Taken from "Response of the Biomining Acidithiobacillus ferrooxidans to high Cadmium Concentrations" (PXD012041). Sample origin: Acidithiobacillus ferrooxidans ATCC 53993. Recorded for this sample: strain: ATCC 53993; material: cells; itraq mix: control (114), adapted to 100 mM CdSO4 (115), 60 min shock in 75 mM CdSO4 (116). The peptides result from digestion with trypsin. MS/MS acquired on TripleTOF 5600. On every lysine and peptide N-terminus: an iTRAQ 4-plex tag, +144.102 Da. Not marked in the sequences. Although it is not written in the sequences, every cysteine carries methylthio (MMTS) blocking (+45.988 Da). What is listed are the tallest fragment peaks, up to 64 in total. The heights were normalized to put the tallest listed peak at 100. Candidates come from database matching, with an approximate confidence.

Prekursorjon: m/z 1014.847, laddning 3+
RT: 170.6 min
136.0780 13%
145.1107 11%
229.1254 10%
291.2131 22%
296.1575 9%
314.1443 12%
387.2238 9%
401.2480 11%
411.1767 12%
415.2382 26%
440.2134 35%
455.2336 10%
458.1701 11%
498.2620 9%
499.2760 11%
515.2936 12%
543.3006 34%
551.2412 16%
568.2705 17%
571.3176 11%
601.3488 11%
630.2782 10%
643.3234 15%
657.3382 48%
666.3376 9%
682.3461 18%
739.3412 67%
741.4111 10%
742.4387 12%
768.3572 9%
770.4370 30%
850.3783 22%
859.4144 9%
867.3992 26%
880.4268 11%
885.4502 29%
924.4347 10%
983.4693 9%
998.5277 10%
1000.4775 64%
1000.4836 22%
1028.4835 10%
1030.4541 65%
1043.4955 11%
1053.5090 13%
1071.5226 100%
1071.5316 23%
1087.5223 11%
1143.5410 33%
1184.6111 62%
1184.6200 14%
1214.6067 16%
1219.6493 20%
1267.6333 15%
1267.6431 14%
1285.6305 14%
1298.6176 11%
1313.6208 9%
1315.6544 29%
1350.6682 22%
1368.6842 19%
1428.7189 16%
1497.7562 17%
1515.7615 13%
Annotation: 136.0780 -> immonium Y, 145.1107 -> tag ion, 291.2131 -> y1, 314.1443 -> internal-QQG, 387.2238 -> internal-ALTT, 415.2382 -> b3, 440.2134 -> y2, 543.3006 -> b4, 551.2412 -> y3-NH3, 568.2705 -> y3, 657.3382 -> b6, 739.3412 -> y5, 742.4387 -> a7, 770.4370 -> b7, 850.3783 -> y6-NH3, 867.3992 -> y6, 885.4502 -> b8, 983.4693 -> b9-NH3, 1000.4836 -> b9, 1030.4541 -> y7, 1053.5090 -> b10-H2O, 1071.5226 -> b10, 1143.5410 -> y8, 1184.6111 -> b11, 1267.6431 -> b12-H2O, 1285.6305 -> b12, 1298.6176 -> y10-NH3, 1368.6842 -> b13-H2O, 1428.7189 -> y11, 1497.7562 -> b14-H2O, 1515.7615 -> b14
Peptide matches:
* AAQQGGLDDALTTEVLTALYQGNQCK (prob. 99%)
PTMs: only the fixed ones
Bond coverage: 18 of 25
Protein match: Uncharacterized protein (DN052_14835, A0A2W1JZT8)
Location: 30-55
Protein's organism: Acidithiobacillus ferrooxidans
Neutral mass: 3041.519 Da
Order not fixed by the main ion series: A1-Q3, T13-E14, L16-A18, G22-N23